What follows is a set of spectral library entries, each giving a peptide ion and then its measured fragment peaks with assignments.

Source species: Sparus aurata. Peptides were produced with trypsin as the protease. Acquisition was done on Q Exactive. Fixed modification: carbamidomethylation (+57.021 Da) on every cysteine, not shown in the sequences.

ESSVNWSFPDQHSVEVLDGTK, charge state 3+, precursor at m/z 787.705
-----
181.060 17
183.148 15
199.071 22 b2-H2O+
207.112 15
213.086 13 PD internal
256.128 16
268.092 16
273.133 18 NW-CO internal
286.102 41 b3-H2O+
301.128 26 NW internal
304.113 15 b3+
305.181 43 y3+
339.165 16
341.144 18 PDQ internal
357.175 22
370.150 16
385.170 19 b4-H2O+
420.207 18 y4+
533.292 16 y5+
556.343 27
598.303 13 y11-NH3++
612.276 16
614.361 16
712.851 100 y13++
759.345 17
761.401 16 y7+
777.427 18
829.900 29 y15++
846.378 47
860.468 16 y8+
914.490 14
917.415 39
922.941 19 y16++
947.502 49 y9+
1018.555 15
1076.431 14
1084.562 25 y10+
1093.457 18
1206.541 15
1424.696 41 y13+
-----
Confidence in the match: confident

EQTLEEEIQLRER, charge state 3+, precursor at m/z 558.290
-----
120.080 15
129.065 28
129.102 31
130.086 13
136.075 100
147.076 11
147.112 21
157.133 21
175.118 24 y1+
185.128 15
187.143 19
207.112 26
212.102 10
215.138 13
233.091 10
235.107 14
240.097 27 b2-H2O+
241.081 9 b2-NH3+
246.126 11
250.117 44
278.112 9
283.139 10
323.133 11
341.144 19 b3-H2O+
407.746 10 y6++
429.244 31
472.268 15 y7++
536.789 40 y8++
587.312 10
592.304 22 y9-H2O++
601.309 83 y9++
615.306 9
637.317 12
640.829 10
657.851 37 y10++
708.374 62 y11++
763.891 9 y12-NH3++
881.447 12
929.421 18
1000.456 12
-----
Confidence in the match: confident

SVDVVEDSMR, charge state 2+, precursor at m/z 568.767
-----
84.045 12 Imm-E-H2O
84.081 32
86.097 100
87.055 6
101.071 9
102.055 12 Imm-E
104.053 10 Imm-M
110.071 15
120.080 19
127.086 7
129.102 38
130.086 19
136.075 18
143.117 5
147.112 32
159.112 44 a2+
175.118 14 y1+
187.107 27 b2+
201.122 10
209.139 28
215.138 22
229.117 9
230.112 6
237.133 18
243.133 10
246.180 6
248.159 10
259.073 6
302.133 17 b3+
361.219 5
393.189 7 y3+
637.258 11 y5+
686.334 9
736.325 17 y6+
779.364 8
835.391 5 y7+
894.394 19
901.513 14
950.421 16 y8+
1023.435 6
-----
Confidence in the match: confident